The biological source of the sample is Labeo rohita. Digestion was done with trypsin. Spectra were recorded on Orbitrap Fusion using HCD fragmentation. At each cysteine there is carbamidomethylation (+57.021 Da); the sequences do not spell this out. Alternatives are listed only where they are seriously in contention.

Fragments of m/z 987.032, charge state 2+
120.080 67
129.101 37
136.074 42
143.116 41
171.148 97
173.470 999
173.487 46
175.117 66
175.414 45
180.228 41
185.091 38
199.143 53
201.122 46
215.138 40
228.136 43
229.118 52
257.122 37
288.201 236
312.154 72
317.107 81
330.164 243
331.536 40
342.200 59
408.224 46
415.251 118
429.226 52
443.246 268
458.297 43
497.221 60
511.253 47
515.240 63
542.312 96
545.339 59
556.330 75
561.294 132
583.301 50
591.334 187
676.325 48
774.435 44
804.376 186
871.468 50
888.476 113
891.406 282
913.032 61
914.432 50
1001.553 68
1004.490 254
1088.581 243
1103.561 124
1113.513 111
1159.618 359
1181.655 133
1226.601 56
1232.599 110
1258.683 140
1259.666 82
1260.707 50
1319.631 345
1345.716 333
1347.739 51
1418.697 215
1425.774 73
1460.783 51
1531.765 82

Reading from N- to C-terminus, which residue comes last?
Arginine (R).

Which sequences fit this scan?
VVSNDISVASIDEVSAVLR
Reliability: almost certain, 99%

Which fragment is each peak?
175.117	y1
288.201	y2
458.297	y4
545.339	y5
888.476	y8
1001.553	y9
1088.581	y10
1159.618	y11
1258.683	y12
1345.716	y13
199.143	b2
515.240	b5
497.221	b5-H2O
171.148	a2
317.107	int(SND)
Likely interfering peptide: LTDIIVSEVLSGADGTDIR, 2+, precursor 987.53. Ions: b2 215.138, b3 330.164, b4 443.246, b5 556.330, y5 561.294, y8 804.376, b8 871.468, y9 891.406, y10 1004.490, y11 1103.561, y12 1232.599, y13 1319.631, y14 1418.697